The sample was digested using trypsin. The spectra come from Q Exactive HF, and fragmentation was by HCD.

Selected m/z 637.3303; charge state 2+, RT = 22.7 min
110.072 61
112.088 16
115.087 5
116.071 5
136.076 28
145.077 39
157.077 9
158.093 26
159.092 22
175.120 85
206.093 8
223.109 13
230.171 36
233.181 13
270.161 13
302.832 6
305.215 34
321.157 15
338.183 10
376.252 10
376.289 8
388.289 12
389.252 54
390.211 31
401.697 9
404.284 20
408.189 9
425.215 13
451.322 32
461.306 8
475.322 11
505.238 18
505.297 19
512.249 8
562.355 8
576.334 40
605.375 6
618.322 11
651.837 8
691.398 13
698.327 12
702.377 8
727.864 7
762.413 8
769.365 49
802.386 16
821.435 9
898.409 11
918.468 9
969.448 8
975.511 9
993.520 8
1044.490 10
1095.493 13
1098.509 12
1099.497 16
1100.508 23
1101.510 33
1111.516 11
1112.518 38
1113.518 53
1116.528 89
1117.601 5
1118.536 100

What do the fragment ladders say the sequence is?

The uncharged mass of the precursor at m/z 637.3303 (2+) is 1272.646 Da.

Series: y; read from: C-terminus; start: water plus a proton (19.018):
y1 175.120: +156.102 = R
y2 338.183: +163.063 = Y
y3 425.215: +87.032 = S
y4 512.249: +87.034 = S
y5 698.327: +186.078 = W
y6 769.365: +71.038 = A
y7 898.409: +129.044 = E
What is left from the last y ion to MH+: 375.24 = A with the terminal +304.21

The b ladder begins at 1.007 (a proton) and is read from the N-terminus:
b1 376.252: +375.245 = A with the terminal +304.21
b2 505.297: +129.045 = E
b3 576.334: +71.037 = A
b4 762.413: +186.079 = W

Peptide: [+304.2071]-AEAWSSYR | calculated mass: 1272.642 Da.

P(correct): 99%
What each peak is: 175.120 is y1; 769.365 is y6; 576.334 is b3; 305.215 is cleaved tag; 136.076 is Imm-Y; 158.093 is y1-NH3; 159.092 is Imm-W; 505.297 is b2; 112.088 is Imm-R-NH3; 321.157 is y2-NH3; 425.215 is y3; 698.327 is y5; 898.409 is y7; 376.252 is b1; 338.183 is y2; 918.468 is b6-H2O; 408.189 is y3-NH3; 512.249 is y4; 762.413 is b4